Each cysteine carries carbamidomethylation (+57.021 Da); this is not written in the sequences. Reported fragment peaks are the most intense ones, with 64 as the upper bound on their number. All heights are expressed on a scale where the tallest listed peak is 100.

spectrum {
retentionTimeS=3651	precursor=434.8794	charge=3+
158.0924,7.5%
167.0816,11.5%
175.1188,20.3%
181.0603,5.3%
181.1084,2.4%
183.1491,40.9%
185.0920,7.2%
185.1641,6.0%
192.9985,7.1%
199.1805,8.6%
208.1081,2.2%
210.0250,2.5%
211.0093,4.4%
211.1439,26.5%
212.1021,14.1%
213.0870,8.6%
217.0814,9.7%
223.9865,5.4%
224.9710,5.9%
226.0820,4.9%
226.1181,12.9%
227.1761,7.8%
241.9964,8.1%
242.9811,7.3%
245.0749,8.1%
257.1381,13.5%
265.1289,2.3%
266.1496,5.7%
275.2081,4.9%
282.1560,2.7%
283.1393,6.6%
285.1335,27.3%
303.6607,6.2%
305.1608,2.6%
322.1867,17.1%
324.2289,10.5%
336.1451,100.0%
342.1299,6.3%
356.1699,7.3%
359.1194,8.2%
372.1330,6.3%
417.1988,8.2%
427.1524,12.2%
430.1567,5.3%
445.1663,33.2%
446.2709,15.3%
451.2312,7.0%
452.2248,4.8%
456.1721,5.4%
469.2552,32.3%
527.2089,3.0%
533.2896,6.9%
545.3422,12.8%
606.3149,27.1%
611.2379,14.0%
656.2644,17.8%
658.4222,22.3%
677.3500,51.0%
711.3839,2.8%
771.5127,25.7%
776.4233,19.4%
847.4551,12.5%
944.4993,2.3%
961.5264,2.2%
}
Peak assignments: {"y1 +R": 175.1188, "y2 +F": 322.1867, "y3 +F": 469.2552, "y4 +H": 606.3149, "y4^2+": 303.6607, "y5 +A": 677.3500, "y6 +V": 776.4233, "y7 +A": 847.4551, "b2 +PD": 213.0870, "b3 +E": 342.1299, "b4 +N": 456.1721, "b5 +A": 527.2089, "y1-NH3": 158.0924, "y2-NH3": 305.1608, "y3-NH3": 452.2248, "a2": 185.0920, "internal AHF": 356.1699, "internal DEN": 359.1194, "internal DENA": 430.1567}
Peptide matches: {"PDENAVAHFFR": "99%"}
Chemical formula: C59H83N17O17; Theoretical neutral mass: 1301.6153 Da; Matched intensity: 31%; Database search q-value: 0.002; Observed mass: 1301.616 Da; Order not shown by the fragments: P1-D2

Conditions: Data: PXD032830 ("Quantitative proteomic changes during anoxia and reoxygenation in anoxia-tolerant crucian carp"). Tissue lysis, acetone precipitation, reduction and alkylation, trypsin digestion, ZipTip C18 cleanup; nano-LC on a 50 cm PepMap C18 column with a Q Exactive, data-dependent top-10 HCD, label-free quantification. Digestion was done with trypsin. MS/MS acquired on Q Exactive.